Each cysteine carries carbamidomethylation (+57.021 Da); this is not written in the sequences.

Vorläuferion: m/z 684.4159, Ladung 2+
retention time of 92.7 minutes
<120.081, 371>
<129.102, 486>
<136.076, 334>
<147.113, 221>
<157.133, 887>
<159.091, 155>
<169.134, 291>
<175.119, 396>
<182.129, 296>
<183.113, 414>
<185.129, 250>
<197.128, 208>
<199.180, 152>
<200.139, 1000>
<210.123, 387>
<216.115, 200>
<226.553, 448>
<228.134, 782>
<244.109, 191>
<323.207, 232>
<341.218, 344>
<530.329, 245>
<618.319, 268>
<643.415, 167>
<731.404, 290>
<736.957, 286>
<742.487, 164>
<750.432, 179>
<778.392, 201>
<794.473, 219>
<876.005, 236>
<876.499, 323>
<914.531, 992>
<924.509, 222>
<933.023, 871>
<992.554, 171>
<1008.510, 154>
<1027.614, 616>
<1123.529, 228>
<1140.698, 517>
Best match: QVIIGDVLGNVLK
Estimated confidence: firm
Mods: none
Formula: C62H110N16O18
Calculated monoisotopic mass: 1366.8184 Da
Precursor error: -0.8 ppm
Matched intensity: 43%
Source protein: Arginine--tRNA ligase (argS, H9UA12)
Taxon: Fervidobacterium pennivorans
Precursor neutral mass: 1366.817 Da
Residues the ladder does not order: Q1-V2, G5-D6, G9-L12
Annotated peaks:
<120.081, 371> [?]
<129.102, 486> [y1-H2O+]
<136.076, 334> [?]
<147.113, 221> [y1+]
<157.133, 887> [?]
<159.091, 155> [?]
<169.134, 291> [?]
<175.119, 396> [?]
<182.129, 296> [?]
<183.113, 414> [?]
<185.129, 250> [?]
<197.128, 208> [?]
<199.180, 152> [?]
<200.139, 1000> [a2+]
<210.123, 387> [b2-H2O+]
<216.115, 200> [?]
<226.553, 448> [?]
<228.134, 782> [b2+]
<244.109, 191> [?]
<323.207, 232> [b3-H2O+]
<341.218, 344> [b3+]
<530.329, 245> [y5+]
<618.319, 268> [?]
<643.415, 167> [y6+]
<731.404, 290> [?]
<736.957, 286> [?]
<742.487, 164> [y7+]
<750.432, 179> [?]
<778.392, 201> [?]
<794.473, 219> [?]
<876.005, 236> [?]
<876.499, 323> [?]
<914.531, 992> [y9+]
<924.509, 222> [?]
<933.023, 871> [?]
<992.554, 171> [?]
<1008.510, 154> [?]
<1027.614, 616> [y10+]
<1123.529, 228> [?]
<1140.698, 517> [y11+]

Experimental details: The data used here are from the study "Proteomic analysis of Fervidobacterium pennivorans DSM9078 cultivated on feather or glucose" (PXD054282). This one is from Fervidobacterium pennivorans DSM 9078. Enzyme used for proteolysis: trypsin. Mass spectrometer: Orbitrap Exploris 480.